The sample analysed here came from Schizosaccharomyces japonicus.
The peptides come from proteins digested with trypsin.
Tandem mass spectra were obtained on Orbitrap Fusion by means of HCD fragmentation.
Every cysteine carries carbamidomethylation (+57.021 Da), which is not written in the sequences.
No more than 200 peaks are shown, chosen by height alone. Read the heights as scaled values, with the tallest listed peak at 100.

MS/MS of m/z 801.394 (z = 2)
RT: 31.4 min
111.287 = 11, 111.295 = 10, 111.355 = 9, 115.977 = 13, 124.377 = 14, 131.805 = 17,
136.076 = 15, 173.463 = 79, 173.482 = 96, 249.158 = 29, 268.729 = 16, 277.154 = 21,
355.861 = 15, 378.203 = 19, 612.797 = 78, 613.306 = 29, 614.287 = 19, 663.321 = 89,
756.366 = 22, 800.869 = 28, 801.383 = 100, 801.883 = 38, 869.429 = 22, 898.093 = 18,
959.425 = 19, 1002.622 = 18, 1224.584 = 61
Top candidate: YITPEEIAAHNSEK
Match confidence: probable
Chemical formula: C70H108N18O25; Calculated monoisotopic mass: 1600.7733 Da; Matched intensity: 39%; Source protein: Cytochrome b5 (cyb502, B6K5F4); Residues: 4-17; Protein's organism: Schizosaccharomyces japonicus; Residues the ladder does not order: Y1-I2, P4-I7, H10-K14
Peak identities: imm. Y = 136.08, a2 = 249.16, b2 = 277.15, b3 = 378.20, y11^2 = 612.80, y5 = 614.29, y12^2 = 663.32, y7 = 756.37, y11 = 1224.58